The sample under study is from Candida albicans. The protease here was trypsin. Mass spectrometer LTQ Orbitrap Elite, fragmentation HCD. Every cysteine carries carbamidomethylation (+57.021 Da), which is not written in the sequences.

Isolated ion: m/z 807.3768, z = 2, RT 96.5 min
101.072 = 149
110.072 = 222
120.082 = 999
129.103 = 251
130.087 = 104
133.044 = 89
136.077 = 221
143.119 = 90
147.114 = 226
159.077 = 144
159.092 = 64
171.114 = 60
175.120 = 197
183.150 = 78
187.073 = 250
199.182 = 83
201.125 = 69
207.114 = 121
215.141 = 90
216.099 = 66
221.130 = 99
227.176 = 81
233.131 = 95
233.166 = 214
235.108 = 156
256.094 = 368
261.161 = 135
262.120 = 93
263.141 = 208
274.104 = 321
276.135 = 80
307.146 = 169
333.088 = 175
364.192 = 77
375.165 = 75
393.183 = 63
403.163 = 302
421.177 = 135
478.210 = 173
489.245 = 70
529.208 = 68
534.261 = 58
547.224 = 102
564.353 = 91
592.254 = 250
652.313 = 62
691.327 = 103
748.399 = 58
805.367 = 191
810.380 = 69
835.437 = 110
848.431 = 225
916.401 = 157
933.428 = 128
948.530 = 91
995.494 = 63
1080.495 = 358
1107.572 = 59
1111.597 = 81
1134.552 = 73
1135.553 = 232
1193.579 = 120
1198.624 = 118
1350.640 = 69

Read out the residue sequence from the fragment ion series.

Charge 2+ and m/z 807.3768 put the neutral mass of the precursor at 1612.739 Da.

In the y series, reading runs from the C-terminus and begins at water plus a proton (19.018):
y1 147.114: +128.096 = K
y2 307.146: +160.032 = C(+57.02)
y4 478.210: +171.064 = a gap that fits G + N (order open)
y5 592.254: +114.044 = N
y6 691.327: +99.073 = V
y7 805.367: +114.040 = N
y8 933.428: +128.061 = Q
y9 1080.495: +147.067 = F
Last y ion to whole peptide (MH+): 533.25 = a gap that this step does not resolve

b series read N-terminus first; origin at a proton (1.007):
b ion 187.073: +186.066 = a gap that fits W, or A + D, or E + G (order open)
b ion 274.104: +87.031 = S
b ion 421.177: +147.073 = F
b ion 534.261: +113.084 = L/I

These singly charged ions give only part of the sequence: [186.066]SFLFQNVN[171.064]CK. L is written for L/I.

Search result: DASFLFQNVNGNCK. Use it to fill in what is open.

- DA: calculated 186.064, observed 186.066
- GN: calculated 171.064, observed 171.064
The peptide's calculated mass is 1612.730 Da.

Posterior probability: 0.99
Assigned peaks:
- 101.072: Q immonium
- 120.082: F immonium
- 129.103: y1-H2O
- 130.087: y1-NH3
- 133.044: C(cam) immonium
- 147.114: y1
- 159.077: a2
- 187.073: b2
- 207.114: internal SF-CO
- 233.166: internal FL-CO
- 235.108: internal SF
- 256.094: b3-H2O
- 261.161: internal FL
- 274.104: b3
- 276.135: internal FQ
- 307.146: y2
- 403.163: b4-H2O
- 421.177: b4
- 478.210: y4
- 489.245: internal FQNV
- 534.261: b5
- 592.254: y5
- 691.327: y6
- 805.367: y7
- 916.401: y8-NH3
- 933.428: y8
- 1080.495: y9